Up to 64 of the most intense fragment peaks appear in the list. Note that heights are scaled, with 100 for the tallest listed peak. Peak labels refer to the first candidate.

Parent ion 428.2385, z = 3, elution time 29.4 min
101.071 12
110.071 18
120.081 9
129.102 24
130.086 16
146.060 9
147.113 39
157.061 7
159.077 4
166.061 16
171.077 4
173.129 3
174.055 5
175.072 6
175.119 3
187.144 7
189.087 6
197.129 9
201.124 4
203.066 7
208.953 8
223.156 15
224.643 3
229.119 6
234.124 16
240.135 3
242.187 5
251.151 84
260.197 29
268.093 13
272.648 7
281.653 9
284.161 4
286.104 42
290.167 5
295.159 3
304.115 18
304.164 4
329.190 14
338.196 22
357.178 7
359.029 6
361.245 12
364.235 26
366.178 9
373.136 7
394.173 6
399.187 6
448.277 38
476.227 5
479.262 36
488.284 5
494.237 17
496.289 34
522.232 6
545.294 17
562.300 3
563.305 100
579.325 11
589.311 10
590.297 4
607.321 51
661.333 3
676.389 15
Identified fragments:
* 147.113 = y1 +K
* 260.197 = y2 +L
* 361.245 = y3 +T
* 448.277 = y4 +S
* 224.643 = y4^2
* 563.305 = y5 +D
* 676.389 = y6 +I
* 251.151 = b2 +LH
* 364.235 = b3 +I
* 479.262 = b4 +D
* 240.135 = b4^2
* 607.321 = b5 +Q
* 304.164 = b5^2
* 129.102 = y1-H2O
* 130.086 = y1-NH3
* 242.187 = y2-H2O
* 545.294 = y5-H2O
* 589.311 = b5-H2O
* 590.297 = b5-NH3
* 295.159 = b5-H2O^2
* 223.156 = a2
* 579.325 = a5
* 171.077 = internal ST-H2O
* 175.072 = internal DS-CO
* 189.087 = internal ST
* 201.124 = internal ID-CO
* 203.066 = internal DS
* 229.119 = internal ID
* 286.104 = internal DST-H2O
* 304.115 = internal DST
* 357.178 = internal IDQ
* 366.178 = internal HID
* 494.237 = internal HIDQ
* 101.071 = imm(Q)
* 110.071 = imm(H)
Best hit: LHIDQIDSTLK, probability 0.99
Modified residues: none; Chemical formula: C56H95N15O19; Calculated mass: 1281.6929 Da; Precursor error: +0.6 ppm; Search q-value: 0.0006; Stretches of unproven order: L1-H2

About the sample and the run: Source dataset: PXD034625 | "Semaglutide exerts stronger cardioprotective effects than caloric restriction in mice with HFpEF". Species of origin: Mus musculus. Sample details: material: blood plasma. Proteolysis was carried out with trypsin. Fragmentation used: HCD.